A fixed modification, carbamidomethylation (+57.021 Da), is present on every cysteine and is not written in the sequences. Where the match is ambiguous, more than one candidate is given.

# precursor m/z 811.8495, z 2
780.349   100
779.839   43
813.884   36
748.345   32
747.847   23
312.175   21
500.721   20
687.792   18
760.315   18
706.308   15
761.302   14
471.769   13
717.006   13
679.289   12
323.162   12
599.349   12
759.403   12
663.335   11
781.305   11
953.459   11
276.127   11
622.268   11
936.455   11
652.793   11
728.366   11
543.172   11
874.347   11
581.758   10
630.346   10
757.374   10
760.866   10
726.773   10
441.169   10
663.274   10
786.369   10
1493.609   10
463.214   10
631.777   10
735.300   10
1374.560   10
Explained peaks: 312.175 [y2+ +HR], 500.721 [y8++], 463.214 [b4+], 760.315 [b6+ +CH], 1374.560 [y11-CH4SO+]
Call: ALDYCHSM[Oxidation]GIM[Oxidation]HR
Probability correct: 90%
Alternative assignments: none close
Theoretical neutral mass: 1621.6800 Da
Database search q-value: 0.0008
Protein's organism: Mus musculus
Precursor neutral mass: 1621.684 Da
Order not shown by the fragments: A1-Y4, S7-M11, H12-R13

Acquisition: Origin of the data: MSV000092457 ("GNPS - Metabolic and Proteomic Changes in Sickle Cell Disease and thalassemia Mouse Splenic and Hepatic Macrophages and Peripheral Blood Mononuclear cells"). Biological source: Mus musculus. Enzymatic digestion was performed using trypsin. Spectrometer: timsTOF Pro 2.